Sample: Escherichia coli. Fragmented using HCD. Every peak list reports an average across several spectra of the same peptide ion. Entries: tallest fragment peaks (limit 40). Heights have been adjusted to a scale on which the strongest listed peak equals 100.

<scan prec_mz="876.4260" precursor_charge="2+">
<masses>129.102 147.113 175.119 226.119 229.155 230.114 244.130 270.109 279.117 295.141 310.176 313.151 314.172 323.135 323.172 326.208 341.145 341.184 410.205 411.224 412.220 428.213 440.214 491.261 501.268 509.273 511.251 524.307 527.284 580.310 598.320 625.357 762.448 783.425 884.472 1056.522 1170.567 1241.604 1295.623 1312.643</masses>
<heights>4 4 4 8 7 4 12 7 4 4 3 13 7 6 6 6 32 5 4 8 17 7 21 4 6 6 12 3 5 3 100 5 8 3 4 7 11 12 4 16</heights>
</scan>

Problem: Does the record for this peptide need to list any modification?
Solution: Yes, it is modified: cyclisation to pyroglutamate on Q1.

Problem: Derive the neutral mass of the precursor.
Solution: Mass (neutral) 1750.837 Da, computed as (m/z − 1.00728) × 2.

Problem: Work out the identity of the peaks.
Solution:
mz,ion
129.102,y1-H2O
147.113,y1
230.114,internal GTA
270.109,b3
310.176,y2
313.151,a4
323.135,b4-H2O
341.145,b4
411.224,y3
412.220,a5
440.214,b5
511.251,b6
524.307,y4
625.357,y5
783.425,y7
884.472,y8
1056.522,y10
1170.567,y11
1241.604,y12
1295.623,y13-NH3
1312.643,y13

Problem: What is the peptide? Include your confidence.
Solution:
1. Q[Gln->pyro-Glu]GTAVAANGDTSATITYK, very high

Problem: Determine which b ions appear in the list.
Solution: b3, b4, b5 and b6.

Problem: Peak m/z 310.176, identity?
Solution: For m/z 310.176, the assignment is y2: the last 2 residues (YK), charge 1+.

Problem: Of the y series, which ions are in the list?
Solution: y1, y2, y3, y4, y5, y7, y8, y10, y11, y12 and y13.